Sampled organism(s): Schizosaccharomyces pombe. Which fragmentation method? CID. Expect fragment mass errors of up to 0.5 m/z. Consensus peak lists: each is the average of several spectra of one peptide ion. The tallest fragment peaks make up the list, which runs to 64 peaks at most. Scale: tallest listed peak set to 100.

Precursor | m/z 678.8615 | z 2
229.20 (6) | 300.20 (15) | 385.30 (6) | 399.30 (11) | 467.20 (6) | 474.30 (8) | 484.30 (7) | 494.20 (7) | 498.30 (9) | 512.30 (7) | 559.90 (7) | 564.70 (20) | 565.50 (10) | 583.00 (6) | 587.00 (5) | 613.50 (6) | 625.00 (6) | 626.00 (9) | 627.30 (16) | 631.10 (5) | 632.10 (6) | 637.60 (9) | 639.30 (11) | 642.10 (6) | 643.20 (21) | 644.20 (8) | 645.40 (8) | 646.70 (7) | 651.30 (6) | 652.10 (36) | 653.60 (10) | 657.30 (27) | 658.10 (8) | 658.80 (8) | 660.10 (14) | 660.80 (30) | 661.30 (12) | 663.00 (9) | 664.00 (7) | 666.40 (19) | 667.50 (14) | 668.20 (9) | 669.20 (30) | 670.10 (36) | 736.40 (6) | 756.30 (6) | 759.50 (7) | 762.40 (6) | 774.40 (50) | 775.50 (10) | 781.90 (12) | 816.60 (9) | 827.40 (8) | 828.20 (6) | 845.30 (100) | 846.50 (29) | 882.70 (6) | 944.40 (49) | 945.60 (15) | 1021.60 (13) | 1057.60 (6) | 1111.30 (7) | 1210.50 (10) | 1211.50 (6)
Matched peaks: 498.30 y4, 627.30 y5 +E, 774.40 y6 +F, 845.30 y7 +A, 944.40 y8 +V, 1057.60 y9 +L, 564.70 y10++ +A, 300.20 b3 +LDA, 512.30 b5 +LV, 1210.50 b11, 756.30 y6-H2O, 827.40 y7-H2O, 494.20 b5-H2O, 385.30 a4, 484.30 a5, 670.10 prec-H2O++, 775.50 y6 isotope, 945.60 y8 isotope, 1211.50 b11 isotope
Hits:
1. LDALVAFEDHVK	99%
Calculated mass: 1355.7085 Da
Explained intensity: 43%
Bonds covered: 8 of 11
From protein: Pre-mRNA-processing protein prp40 (prp40, O14176)
Location: 373-384
Species: Schizosaccharomyces pombe